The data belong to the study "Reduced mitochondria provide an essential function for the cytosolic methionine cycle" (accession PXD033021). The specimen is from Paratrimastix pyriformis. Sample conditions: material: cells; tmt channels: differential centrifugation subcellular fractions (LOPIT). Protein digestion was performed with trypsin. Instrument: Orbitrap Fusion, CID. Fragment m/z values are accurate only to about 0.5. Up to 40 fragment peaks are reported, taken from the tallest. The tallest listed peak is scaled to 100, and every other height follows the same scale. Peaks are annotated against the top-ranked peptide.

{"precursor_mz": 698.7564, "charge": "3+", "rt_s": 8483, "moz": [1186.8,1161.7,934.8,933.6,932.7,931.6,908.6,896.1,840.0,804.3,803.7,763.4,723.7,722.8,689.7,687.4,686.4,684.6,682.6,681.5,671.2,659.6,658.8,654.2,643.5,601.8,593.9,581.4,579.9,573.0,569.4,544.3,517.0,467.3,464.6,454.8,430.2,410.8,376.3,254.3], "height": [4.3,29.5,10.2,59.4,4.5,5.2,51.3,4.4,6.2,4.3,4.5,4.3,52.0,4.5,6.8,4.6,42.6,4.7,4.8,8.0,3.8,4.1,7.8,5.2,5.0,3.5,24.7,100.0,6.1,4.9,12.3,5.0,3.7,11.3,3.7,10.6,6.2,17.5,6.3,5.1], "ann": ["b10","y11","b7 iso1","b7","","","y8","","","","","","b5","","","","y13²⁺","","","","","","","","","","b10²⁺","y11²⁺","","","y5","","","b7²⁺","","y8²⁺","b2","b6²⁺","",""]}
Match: [+229.1629]-TVPPVPIPGVPEIPTPVR
Chance of being right: 90%
Mass error: +1.1 ppm
Intensity explained: 77%
Backbone bonds with an ion: 6 of 17
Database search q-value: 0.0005
Protein: non-specific serine/threonine protein kinase (PAPYR_10385, A0ABQ8UBR8)
Organism: Paratrimastix pyriformis